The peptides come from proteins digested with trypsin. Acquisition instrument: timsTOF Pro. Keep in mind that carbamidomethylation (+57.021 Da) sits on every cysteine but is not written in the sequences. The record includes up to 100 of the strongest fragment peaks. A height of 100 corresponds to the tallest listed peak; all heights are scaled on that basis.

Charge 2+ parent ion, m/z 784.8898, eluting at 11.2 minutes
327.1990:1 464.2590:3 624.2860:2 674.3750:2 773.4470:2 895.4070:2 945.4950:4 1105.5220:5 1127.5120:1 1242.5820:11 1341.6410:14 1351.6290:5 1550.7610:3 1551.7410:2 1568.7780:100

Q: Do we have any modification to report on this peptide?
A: Negative.

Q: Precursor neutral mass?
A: The calculation (m/z − 1.00728) × 2 returns 1567.765 Da.

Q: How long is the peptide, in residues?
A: It has 15 residues.

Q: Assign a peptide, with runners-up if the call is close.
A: NIVHCGDVGTGQIAK
Assignment confidence: 0.99

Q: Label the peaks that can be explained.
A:
- b3, 327.20
- b4, 464.26
- b5, 624.29
- y7, 674.38
- y8, 773.45
- b8, 895.41
- y10, 945.50
- y11, 1105.52
- y12, 1242.58
- y13, 1341.64
- b13, 1351.63
- precursor, 1568.78

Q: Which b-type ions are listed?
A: b3, b4, b5, b8 and b13.

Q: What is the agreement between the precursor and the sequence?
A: m/z (calc) = 784.8961; error = -8.0 ppm.

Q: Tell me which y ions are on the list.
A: y7, y8, y10, y11, y12 and y13.

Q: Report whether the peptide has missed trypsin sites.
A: No site was missed.